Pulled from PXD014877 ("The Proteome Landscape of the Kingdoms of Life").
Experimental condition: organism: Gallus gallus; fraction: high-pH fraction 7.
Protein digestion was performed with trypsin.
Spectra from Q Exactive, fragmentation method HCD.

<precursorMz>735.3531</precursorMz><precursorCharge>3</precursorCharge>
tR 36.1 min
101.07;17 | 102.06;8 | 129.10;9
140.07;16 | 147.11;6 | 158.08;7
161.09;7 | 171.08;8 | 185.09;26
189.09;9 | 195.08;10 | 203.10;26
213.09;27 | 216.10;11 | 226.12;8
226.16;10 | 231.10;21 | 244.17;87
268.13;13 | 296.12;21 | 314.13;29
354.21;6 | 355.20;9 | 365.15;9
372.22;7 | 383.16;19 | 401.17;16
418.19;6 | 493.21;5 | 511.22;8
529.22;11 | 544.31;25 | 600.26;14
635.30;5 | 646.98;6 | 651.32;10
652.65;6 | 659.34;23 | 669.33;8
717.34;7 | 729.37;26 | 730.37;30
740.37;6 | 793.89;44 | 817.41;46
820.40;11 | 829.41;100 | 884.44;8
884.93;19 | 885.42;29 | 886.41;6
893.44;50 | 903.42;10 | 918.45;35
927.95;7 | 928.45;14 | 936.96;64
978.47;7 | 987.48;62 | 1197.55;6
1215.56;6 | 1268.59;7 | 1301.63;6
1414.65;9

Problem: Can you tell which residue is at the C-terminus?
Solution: Lysine, symbol K.

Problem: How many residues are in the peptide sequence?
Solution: 21 residues.

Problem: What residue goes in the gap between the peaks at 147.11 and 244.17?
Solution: The spacing comes out at 97.06. That corresponds to proline (P), residue mass 97.05.

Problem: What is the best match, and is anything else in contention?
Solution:
* ETTSQAERPSQATSADTAQPK, 0.99

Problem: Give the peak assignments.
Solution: immonium Q at 101.07 | a1 at 102.06 | y1-18 at 129.10 | y1 at 147.11 | int. TS-28 at 161.09 | int. TS-18 at 171.08 | int. PS at 185.09 | int. TS at 189.09 | a2 at 203.10 | b2-18 at 213.09 | int. SQ at 216.10 | int. QP at 226.12 | y2-18 at 226.16 | b2 at 231.10 | y2 at 244.17 | b3-18 at 314.13 | y3-18 at 354.21 | y3-17 at 355.20 | y3 at 372.22 | b4-18 at 401.17 | int. TTSQ at 418.19 | b5-18 at 529.22 | y5 at 544.31 | b6-18 at 600.26 | b12-17^2+ at 635.30 | y13^2+ at 651.32 | y6 at 659.34 | y14^2+ at 729.37 | y7 at 730.37 | y15^2+ at 793.89 | y8 at 817.41 | y16-18^2+ at 820.40 | y16^2+ at 829.41 | y17-18^2+ at 884.44 | y17-17^2+ at 884.93 | y17^2+ at 893.44 | b8 at 903.42 | y9 at 918.45 | y18-18^2+ at 927.95 | y18-17^2+ at 928.45 | y18^2+ at 936.96 | y19-18^2+ at 978.47 | y19^2+ at 987.48 | b11-18 at 1197.55 | b11 at 1215.56 | b12-18 at 1268.59 | y13 at 1301.63

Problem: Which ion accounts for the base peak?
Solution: m/z 829.41 = y16^2+; the last 16 residues (AERPSQATSADTAQPK), charge 2+.